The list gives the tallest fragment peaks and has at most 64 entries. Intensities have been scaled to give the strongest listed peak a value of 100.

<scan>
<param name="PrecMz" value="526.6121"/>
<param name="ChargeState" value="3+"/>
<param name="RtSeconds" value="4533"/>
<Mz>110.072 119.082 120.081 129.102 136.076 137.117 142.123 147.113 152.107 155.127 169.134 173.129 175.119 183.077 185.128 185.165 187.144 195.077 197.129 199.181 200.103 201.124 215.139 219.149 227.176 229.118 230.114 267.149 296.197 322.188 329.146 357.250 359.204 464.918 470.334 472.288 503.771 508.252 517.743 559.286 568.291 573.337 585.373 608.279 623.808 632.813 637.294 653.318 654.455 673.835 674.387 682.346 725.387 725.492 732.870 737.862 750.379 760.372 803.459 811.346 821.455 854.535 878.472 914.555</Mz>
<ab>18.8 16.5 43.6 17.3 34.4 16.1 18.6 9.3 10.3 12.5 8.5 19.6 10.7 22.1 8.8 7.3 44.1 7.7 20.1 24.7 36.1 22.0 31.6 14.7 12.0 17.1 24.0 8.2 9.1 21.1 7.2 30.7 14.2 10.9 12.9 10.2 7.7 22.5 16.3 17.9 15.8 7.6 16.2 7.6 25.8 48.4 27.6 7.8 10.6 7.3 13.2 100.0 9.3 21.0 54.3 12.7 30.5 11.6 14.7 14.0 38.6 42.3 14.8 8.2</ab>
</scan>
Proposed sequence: LTVEEQKLEGEFR
Posterior probability: 0.99
Other candidates: n/a
Modifications: none; Elemental formula: C69H112N18O24; Calculated monoisotopic mass: 1576.8097 Da; Protein's organism: Drosophila melanogaster; Precursor neutral mass: 1576.814 Da
Fragment assignments:
- 120.081: F immonium
- 173.129: internal-TV-CO
- 175.119: y1
- 187.144: a2
- 197.129: b2-H2O
- 201.124: internal-TV
- 215.139: b2
- 229.118: internal-VE
- 296.197: b3-H2O
- 322.188: y2
- 503.771: y8++
- 508.252: y4
- 559.286: y9-H2O++
- 568.291: y9++
- 623.808: y10-H2O++
- 632.813: y10++
- 637.294: y5
- 673.835: y11-NH3++
- 682.346: y11++
- 732.870: y12++
- 750.379: y6
- 878.472: y7
Probably co-isolated: AQEAAILPLK [z=2] - y1 147.113, b2 200.103, b3 329.146, y3 357.250, y4 470.334, y6 654.455, y7 725.492, y8 854.535

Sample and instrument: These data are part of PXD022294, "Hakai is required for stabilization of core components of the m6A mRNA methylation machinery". Source organism: Drosophila melanogaster. Conditions of this sample: strain: S2R+; material: cells; silac mix: Hakai knockdown (heavy) vs lacZ control knockdown (light), forward. The protease used was trypsin. MS instrument: Q Exactive Plus | fragmentation: HCD.